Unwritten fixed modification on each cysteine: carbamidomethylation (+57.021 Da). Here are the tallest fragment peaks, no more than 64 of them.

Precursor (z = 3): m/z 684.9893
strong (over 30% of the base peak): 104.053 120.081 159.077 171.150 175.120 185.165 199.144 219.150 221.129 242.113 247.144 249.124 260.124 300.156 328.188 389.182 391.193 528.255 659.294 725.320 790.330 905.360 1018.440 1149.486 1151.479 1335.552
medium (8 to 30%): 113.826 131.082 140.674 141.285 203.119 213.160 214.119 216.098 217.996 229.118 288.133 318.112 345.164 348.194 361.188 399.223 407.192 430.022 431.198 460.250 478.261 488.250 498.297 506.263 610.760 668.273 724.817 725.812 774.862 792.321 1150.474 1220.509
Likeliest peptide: TGTFVVIDAMLDMMHSER (prob. 99%)
Monoisotopic mass: 2051.9479 Da
Precursor error: -0.9 ppm
Intensity explained: 80%
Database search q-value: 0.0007
Precursor neutral mass: 2051.946 Da
Order not fixed by the main ion series: T1-G2, S16-E17
Matched peaks: imm M (104.05); imm F (120.08); a2 (131.08); b2 (159.08); internal-VV-CO (171.15); y1 (175.12); internal-VI-CO (185.17); internal-VV (199.14); internal-VI (213.16); internal-FV-CO (219.15); internal-TF-CO (221.13); internal-ID (229.12); b3-H2O (242.11); internal-FV (247.14); internal-TF (249.12); b3 (260.12); internal-IDA (300.16); internal-DAM (318.11); internal-VID (328.19); internal-TFV (348.19); b4-H2O (389.18); y3 (391.19); internal-VIDA (399.22); b4 (407.19); internal-IDAM (431.20); b5-H2O (488.25); b5 (506.26); y4 (528.26); y10++ (610.76); y5 (659.29); y11++ (668.27); y12++ (724.82); y6 (790.33); y7 (905.36); y8 (1018.44); y9 (1149.49); y10 (1220.51); y11 (1335.55)

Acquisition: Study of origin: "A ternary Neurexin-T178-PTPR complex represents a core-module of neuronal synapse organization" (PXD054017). The study covers Mus musculus and Rattus norvegicus. The sample: genotype: T178B knockdown (shRNA); treatment: affinity purification with anti-PTPRS; method: Q Exactive HF-X, HCD top25. Proteins were subjected to digestion with trypsin.